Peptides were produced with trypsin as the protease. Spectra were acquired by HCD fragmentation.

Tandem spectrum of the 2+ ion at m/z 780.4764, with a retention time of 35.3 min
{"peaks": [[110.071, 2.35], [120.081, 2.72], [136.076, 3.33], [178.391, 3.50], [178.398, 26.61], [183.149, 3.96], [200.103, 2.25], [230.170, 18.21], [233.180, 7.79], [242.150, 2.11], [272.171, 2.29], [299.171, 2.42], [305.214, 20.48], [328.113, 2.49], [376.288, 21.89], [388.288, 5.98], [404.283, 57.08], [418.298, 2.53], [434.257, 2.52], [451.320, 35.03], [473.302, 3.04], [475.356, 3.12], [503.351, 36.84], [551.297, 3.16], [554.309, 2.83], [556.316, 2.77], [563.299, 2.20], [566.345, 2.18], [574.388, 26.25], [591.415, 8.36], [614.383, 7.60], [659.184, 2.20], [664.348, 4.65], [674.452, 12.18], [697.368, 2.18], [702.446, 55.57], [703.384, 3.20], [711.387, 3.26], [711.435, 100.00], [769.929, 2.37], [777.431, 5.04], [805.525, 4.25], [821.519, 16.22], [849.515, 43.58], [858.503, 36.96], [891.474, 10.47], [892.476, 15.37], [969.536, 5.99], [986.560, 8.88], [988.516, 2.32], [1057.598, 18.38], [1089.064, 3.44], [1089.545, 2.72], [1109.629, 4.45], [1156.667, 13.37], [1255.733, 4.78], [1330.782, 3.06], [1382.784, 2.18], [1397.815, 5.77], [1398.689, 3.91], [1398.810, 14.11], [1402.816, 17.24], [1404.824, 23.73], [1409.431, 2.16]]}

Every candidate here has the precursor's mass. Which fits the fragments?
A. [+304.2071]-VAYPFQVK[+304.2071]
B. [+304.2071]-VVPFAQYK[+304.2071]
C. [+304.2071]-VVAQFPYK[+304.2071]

[+304.2071]-VVAQFPYK[+304.2071], labeled C.

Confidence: confident, 99%
Annotation: {"y_3": 711.435, "b_1": 404.283, "b_4": 702.446, "b_5": 849.515, "y_4": 858.503, "b_2": 503.351, "y_1": 451.320, "b_3": 574.388, "a_1": 376.288, "whole tag": 305.214, "y_6": 1057.598, "a_5": 821.519, "y_7": 1156.667, "a_4": 674.452, "y_5": 986.560, "y_2": 614.383, "y_5-17": 969.536, "b_7": 1109.629, "Y immonium": 136.076, "a_2": 475.356, "F immonium": 120.081, "int(VAQ)": 299.171, "int(AQ)": 200.103}